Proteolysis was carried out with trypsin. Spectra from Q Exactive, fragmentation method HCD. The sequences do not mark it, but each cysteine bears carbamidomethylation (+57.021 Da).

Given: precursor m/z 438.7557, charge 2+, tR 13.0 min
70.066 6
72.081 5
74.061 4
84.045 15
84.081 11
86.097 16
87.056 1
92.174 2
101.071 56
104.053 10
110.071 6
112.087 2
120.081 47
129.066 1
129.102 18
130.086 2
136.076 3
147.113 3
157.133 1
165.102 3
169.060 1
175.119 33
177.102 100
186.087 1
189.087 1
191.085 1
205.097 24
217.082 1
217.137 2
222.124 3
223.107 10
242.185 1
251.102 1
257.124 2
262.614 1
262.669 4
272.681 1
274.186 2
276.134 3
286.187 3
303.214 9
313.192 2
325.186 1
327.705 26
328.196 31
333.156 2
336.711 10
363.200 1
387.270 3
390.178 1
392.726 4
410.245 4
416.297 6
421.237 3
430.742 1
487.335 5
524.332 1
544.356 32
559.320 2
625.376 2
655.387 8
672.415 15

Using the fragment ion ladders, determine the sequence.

At charge 2+, a precursor m/z of 438.7557 gives a neutral mass of 875.497 Da.

Stepping through the y ions from the C-terminus, beginning from water plus a proton (19.018):
y1 175.119: +156.101 = R
y2 303.214: +128.095 = K
y3 416.297: +113.083 = L/I
y4 487.335: +71.038 = A
y5 544.356: +57.021 = G
y6 672.415: +128.059 = Q
The gap from the last y ion to the whole peptide (MH+) is 204.09, which corresponds to tentatively F + G, order unknown

The b ladder begins at 1.007 (a proton) and is read from the N-terminus:
b2 205.097: +204.090 = tentatively F + G, order unknown
b3 333.156: +128.059 = Q
b4 390.178: +57.022 = G

Putting the steps together: [204.090]QGALKR. This is not a full sequence. Mass does not tell L from I, so L stands for either.

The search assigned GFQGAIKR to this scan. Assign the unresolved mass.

204.090 = GF (calculated 204.090)
The whole peptide comes to 875.498 Da, against 875.497 measured.

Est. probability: 99%
Ions assigned: y1 (175.119) | y2 (303.214) | y3 (416.297) | y4 (487.335) | y5 (544.356) | y5(2+) (272.681) | y6 (672.415) | y6(2+) (336.711) | y7(2+) (410.245) | b2 (205.097) | b3 (333.156) | b4 (390.178) | y2-NH3 (286.187) | y6-NH3 (655.387) | y6-NH3(2+) (328.196) | a2 (177.102) | internal-GA (129.066) | internal-QG (186.087) | internal-IK (242.185) | internal-QGA (257.124) | internal-FQ (276.134) | Imm-Q-NH3 (84.045) | Imm-K-NH3 (84.081) | Imm-L/I (86.097) | Imm-Q (101.071) | Imm-R-NH3 (112.087) | Imm-F (120.081)